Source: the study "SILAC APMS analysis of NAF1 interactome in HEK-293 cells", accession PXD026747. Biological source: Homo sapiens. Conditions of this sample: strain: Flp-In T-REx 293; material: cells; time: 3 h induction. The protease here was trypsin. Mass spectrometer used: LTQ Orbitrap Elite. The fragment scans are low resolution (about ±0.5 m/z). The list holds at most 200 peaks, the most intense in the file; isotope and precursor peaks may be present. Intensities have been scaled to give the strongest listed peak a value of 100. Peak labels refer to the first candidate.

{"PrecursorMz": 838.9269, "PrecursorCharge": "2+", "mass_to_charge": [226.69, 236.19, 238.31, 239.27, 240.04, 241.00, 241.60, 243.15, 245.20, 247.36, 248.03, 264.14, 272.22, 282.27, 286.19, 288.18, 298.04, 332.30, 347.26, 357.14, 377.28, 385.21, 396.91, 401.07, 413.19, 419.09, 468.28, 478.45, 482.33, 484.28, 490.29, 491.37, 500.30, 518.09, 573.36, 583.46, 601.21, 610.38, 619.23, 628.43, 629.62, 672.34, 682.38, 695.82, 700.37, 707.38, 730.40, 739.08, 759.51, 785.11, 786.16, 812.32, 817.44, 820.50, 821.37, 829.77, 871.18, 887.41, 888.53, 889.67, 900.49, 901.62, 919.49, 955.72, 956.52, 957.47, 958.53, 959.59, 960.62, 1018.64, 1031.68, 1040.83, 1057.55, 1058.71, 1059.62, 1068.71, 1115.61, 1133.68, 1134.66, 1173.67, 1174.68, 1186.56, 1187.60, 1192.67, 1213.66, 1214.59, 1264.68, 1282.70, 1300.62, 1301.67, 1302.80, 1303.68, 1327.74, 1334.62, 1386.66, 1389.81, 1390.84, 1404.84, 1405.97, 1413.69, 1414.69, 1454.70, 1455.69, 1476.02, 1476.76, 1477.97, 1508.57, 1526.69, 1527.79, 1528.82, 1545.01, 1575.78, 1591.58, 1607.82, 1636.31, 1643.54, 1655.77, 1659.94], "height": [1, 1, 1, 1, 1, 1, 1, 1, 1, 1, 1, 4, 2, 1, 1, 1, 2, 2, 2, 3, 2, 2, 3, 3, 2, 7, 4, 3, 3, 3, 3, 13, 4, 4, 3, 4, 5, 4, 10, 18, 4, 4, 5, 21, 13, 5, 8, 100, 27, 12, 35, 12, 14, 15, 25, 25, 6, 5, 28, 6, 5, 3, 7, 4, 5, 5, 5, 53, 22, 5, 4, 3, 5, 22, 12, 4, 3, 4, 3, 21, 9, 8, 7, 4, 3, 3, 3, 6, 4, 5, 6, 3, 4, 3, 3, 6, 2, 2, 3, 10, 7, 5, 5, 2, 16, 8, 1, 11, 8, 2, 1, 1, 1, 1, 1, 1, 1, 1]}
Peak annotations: y2 = 264.14, y4 = 491.37, y5 = 628.43, y6 = 759.51, y7 = 888.53, y8 = 959.59, y9 = 1058.71, y10 = 1173.67, y11 = 1302.80, y12 = 1389.81, y12++ = 695.82, y13 = 1476.76, y13++ = 739.08, b6 = 619.23, b11 = 1186.56, b12 = 1300.62, b13 = 1413.69, b14 = 1526.69, y5-H2O = 610.38, b4-H2O = 357.14, b6-H2O = 601.21, b7-H2O = 700.37, b9-H2O = 900.49, b12-H2O = 1282.70, prec-H2O++ = 829.77, y5 isotope = 629.62, y7 isotope = 889.67, b9-H2O isotope = 901.62, y8 isotope = 960.62, y9 isotope = 1059.62, y10 isotope = 1174.68, b11 isotope = 1187.60, y11 isotope = 1303.68, y12 isotope = 1390.84, b13 isotope = 1414.69, b14 isotope = 1527.79
Candidate: TVSSEDVAEMHNILK(+4.03)
Match confidence: very high
Mods: a SILAC label on K15
Elemental formula: C70H113[2H]4N19O26S
Monoisotopic mass: 1675.8389 Da
Precursor error: +0.2 ppm
Explained intensity: 62%
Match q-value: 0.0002
Protein match: Phosphatidylinositol 5-phosphate 4-kinase type-2 beta (PIP4K2B, P78356)
Protein positions: 151-165
Organism: Homo sapiens
Measured neutral mass: 1675.839 Da
Residues whose order the peaks leave open: T1-V2